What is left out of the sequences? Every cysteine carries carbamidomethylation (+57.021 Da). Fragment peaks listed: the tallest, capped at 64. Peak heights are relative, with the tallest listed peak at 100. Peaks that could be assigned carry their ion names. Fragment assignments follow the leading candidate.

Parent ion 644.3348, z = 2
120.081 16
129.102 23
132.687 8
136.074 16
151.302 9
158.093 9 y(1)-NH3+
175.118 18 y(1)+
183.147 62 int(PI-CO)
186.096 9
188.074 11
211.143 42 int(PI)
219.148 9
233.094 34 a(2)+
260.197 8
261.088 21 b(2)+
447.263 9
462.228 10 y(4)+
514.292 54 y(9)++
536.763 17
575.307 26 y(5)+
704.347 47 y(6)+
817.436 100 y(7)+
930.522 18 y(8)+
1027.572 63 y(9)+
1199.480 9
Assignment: MEPILELESAR
Confidence: almost certain, 99%
Could also be: none in contention
Chemical formula: C55H94N14O19S; Matched intensity: 78%; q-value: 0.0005; Neutral mass: 1286.655 Da; Order not fixed by the main ion series: M1-E2, E8-A10

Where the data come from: Digestion protease: trypsin. The instrument in this experiment was Orbitrap Exploris 480; ions were fragmented by HCD.